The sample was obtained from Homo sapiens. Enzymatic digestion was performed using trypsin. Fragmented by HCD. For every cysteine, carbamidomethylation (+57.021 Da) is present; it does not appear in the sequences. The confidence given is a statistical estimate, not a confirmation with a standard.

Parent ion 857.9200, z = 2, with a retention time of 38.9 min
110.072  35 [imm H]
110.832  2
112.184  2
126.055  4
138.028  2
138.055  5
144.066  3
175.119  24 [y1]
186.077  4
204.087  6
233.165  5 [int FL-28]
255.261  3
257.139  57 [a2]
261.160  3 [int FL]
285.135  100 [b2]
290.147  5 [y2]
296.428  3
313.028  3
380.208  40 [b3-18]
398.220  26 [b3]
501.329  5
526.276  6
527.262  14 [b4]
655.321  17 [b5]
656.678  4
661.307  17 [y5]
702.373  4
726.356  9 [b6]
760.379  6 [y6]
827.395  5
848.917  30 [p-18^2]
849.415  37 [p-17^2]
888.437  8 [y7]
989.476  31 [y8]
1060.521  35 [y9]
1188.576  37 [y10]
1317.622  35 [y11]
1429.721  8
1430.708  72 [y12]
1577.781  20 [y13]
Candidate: HFLQ[+0.9840]QATQVNAWDR
Probability: 0.98
Alternative assignments: none
Mods: deamidation on Q4; Monoisotopic mass: 1713.8223 Da; Error: +1.8 ppm; Cleavages seen: 11 of 13; Residues the ladder does not order: N10-W12